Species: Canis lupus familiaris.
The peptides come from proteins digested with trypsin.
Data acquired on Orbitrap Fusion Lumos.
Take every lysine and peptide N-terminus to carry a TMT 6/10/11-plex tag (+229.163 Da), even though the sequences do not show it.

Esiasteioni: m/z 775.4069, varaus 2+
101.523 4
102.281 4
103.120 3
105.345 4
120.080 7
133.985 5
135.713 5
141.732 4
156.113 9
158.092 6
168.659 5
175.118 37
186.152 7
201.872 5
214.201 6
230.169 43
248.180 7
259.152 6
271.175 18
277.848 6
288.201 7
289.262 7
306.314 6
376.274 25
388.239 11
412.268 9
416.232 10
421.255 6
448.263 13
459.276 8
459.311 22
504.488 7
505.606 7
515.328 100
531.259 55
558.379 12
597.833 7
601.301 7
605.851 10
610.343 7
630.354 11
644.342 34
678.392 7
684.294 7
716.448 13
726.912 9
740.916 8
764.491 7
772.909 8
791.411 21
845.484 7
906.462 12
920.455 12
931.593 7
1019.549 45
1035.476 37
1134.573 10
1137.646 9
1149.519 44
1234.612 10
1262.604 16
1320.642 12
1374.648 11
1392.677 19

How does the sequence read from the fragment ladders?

Neutral precursor mass: 1548.799 Da, from m/z 775.4069 at charge 2+.

y ladder as read from the C-terminus, with water plus a proton (19.018) as the base:
y1 175.118: +156.100 = R
y2 288.201: +113.083 = L/I
y ion 515.328: +227.127 = a gap (could be A + R, or L/I + N, or Q + V, in either order)
y ion 630.354: +115.026 = D
y ion 906.462: +276.108 = a gap (could be E + F, in either order)
y ion 1019.549: +113.087 = L/I
y ion 1134.573: +115.024 = D
The gap from the last y ion to the whole peptide (MH+) is 415.23, which corresponds to a gap (could be W, or A + D, or E + G, after taking off the terminal +229.16, in either order)

b ions read from the N-terminal end; the starting point is a proton (1.007):
b ion 416.232: +415.225 = a gap (could be W, or A + D, or E + G, after taking off the terminal +229.16, in either order)
b ion 531.259: +115.027 = D
b ion 644.342: +113.083 = L/I
b ion 791.411: +147.069 = F
b ion 920.455: +129.044 = E
b ion 1035.476: +115.021 = D
b ion 1149.519: +114.043 = a mass that would fit N, or G + G
b ion 1262.604: +113.085 = L/I
End of the b ladder to MH+ - H2O: 269.19 = a gap (could be L/I + R, in either order)

Sequence with mass gaps: <415.225>DLFED<114.043>LLR. Each L may be isoleucine.

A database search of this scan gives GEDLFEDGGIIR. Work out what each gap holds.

Gap 415.225 -> [TMT6plex]-GE (415.227)
Gap 114.043 -> GG (114.043)
The peptide's calculated mass is 1548.799 Da.

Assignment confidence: secure, 99%
Peak identities: 515.328: y5, 531.259: b3, 1019.549: y9, 1149.519: b9, 230.169: intact tag, 175.118: y1, 1035.476: b7, 644.342: b4, 791.411: b5, 271.175: y2-NH3, 1262.604: b10, 906.462: y8, 920.455: b6, 630.354: y6, 388.239: a2, 1134.573: y10, 416.232: b2, 1234.612: a10, 288.201: y2, 120.080: imm F, 158.092: y1-NH3